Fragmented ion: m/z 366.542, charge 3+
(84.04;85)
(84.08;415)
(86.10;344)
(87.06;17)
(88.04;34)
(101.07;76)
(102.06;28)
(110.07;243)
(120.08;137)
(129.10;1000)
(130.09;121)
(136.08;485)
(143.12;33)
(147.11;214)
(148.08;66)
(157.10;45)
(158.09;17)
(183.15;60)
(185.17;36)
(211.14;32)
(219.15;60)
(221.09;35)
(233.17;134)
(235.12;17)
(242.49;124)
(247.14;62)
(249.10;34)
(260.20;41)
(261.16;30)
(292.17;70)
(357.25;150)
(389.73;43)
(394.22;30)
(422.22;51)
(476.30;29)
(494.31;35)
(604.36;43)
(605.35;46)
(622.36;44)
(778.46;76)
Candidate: [Carbamidomethyl]-VYGVQHPIK 90%
Monoisotopic mass: 1096.6029 Da | Matched intensity: 81% | Backbone bonds with an ion: 7 of 8 | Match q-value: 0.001 | Species: Helicobacter pylori | Observed mass: 1096.604 Da
Assignments:
(84.04;85) <imm(Q-NH3)>
(84.08;415) <imm(K-NH3)>
(86.10;344) <imm(L/I)>
(87.06;17) <n/a>
(88.04;34) <n/a>
(101.07;76) <imm(Q)>
(102.06;28) <n/a>
(110.07;243) <imm(H)>
(120.08;137) <n/a>
(129.10;1000) <a1>
(130.09;121) <y1-NH3>
(136.08;485) <imm(Y)>
(143.12;33) <n/a>
(147.11;214) <y1>
(148.08;66) <n/a>
(157.10;45) <b1>
(158.09;17) <n/a>
(183.15;60) <int(PI-CO)>
(185.17;36) <n/a>
(211.14;32) <int(PI)>
(219.15;60) <n/a>
(221.09;35) <int(YG)>
(233.17;134) <n/a>
(235.12;17) <int(HP)>
(242.49;124) <n/a>
(247.14;62) <n/a>
(249.10;34) <n/a>
(260.20;41) <y2>
(261.16;30) <n/a>
(292.17;70) <a2>
(357.25;150) <y3>
(389.73;43) <y7^2+>
(394.22;30) <n/a>
(422.22;51) <int(GVQH)>
(476.30;29) <y4-H2O>
(494.31;35) <y4>
(604.36;43) <n/a>
(605.35;46) <y5-NH3>
(622.36;44) <y5>
(778.46;76) <y7>

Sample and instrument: Conditions of this sample: organism: Helicobacter pylori. Peptides were produced with trypsin as the protease.